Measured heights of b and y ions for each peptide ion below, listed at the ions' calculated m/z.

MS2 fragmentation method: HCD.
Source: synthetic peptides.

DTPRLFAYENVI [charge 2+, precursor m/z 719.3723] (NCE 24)
132.102,"75" y1
217.082,"123" b2
231.170,"181" y2
345.213,"60" y3
401.216,"12" b7^2
470.236,"40" b4
474.256,"57" y4
482.748,"86" b8^2
547.269,"345" b9^2
583.320,"71" b5
604.291,"879" b10^2
611.335,"70" y10^2
637.319,"31" y5
653.825,"1000" b11^2
708.356,"18" y6
730.388,"229" b6
801.425,"343" b7
964.489,"395" b8
1093.531,"365" b9
1207.574,"657" b10
1221.663,"28" y10
1306.643,"63" b11

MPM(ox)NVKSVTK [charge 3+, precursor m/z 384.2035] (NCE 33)
147.113,"661" y1
229.101,"23" b2
248.160,"732" y2
331.216,"21" y6^2
388.237,"97" y7^2
434.261,"537" y4
461.755,"262" y8^2
490.179,"26" b4
510.281,"1000" y9^2
562.356,"372" y5
589.247,"30" b5
661.424,"161" y6
775.467,"473" y7
922.503,"135" y8

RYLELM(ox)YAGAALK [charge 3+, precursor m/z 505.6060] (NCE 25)
147.113,"62" y1
217.132,"7" b3^2
260.197,"52" y2
265.668,"17" y6^2
281.653,"29" b4^2
320.172,"16" b2
331.234,"45" y3
338.195,"99" b5^2
347.200,"76" y7^2
402.271,"37" y4
411.713,"346" b6^2
420.718,"136" y8^2
433.256,"95" b3
459.293,"526" y5
477.260,"71" y9^2
493.244,"56" b7^2
528.763,"29" b8^2
530.330,"514" y6
557.273,"25" b9^2
562.298,"588" b4
592.792,"10" b10^2
598.323,"5" y11^2
675.382,"904" b5
684.853,"4" b12^2
693.393,"1000" y7
822.418,"362" b6
840.428,"129" y8
953.512,"12" y9
985.481,"58" b7

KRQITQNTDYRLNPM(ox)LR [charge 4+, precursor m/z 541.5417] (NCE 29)
175.119,"76" y1
263.677,"35" b4^2
266.649,"37" y4^2
288.203,"29" y2
314.200,"51" b5^2
378.230,"84" b6^2
435.251,"81" b7^2
458.263,"24" y7^2
485.775,"31" b8^2
532.291,"81" y4
539.795,"1000" y8^2
543.289,"390" b9^2
597.308,"233" y9^2
627.394,"31" b5
647.832,"308" y10^2
679.022,"53" y16^3
704.854,"390" y11^2
755.452,"36" b6
768.883,"179" y12^2
816.434,"30" b13^2
819.407,"52" y13^2

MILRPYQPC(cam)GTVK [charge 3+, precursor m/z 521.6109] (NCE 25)
147.113,"19" y1
245.132,"117" b2
246.181,"6" y2
257.662,"4" b4^2
306.189,"3" b5^2
331.171,"73" y6^2
358.216,"5" b3
387.720,"6" b6^2
404.250,"10" y4
451.749,"94" b7^2
500.276,"6" b8^2
514.317,"15" b4
525.258,"5" y9^2
564.281,"14" y5
603.308,"57" y10^2
659.850,"1000" y11^2
661.334,"304" y6
716.392,"341" y12^2
774.433,"47" b6
789.392,"4" y7
902.492,"42" b7
1049.508,"13" y9

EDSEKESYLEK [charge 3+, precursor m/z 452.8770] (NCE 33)
147.113,"1000" y1
195.123,"57" y3^2
245.077,"69" b2
276.155,"692" y2
276.655,"55" y4^2
332.109,"15" b3
389.239,"884" y3
448.740,"220" y7^2
513.261,"41" y8^2
552.303,"351" y4
556.777,"328" y9^2
614.291,"195" y10^2
639.335,"203" y5
768.377,"323" y6
896.472,"126" y7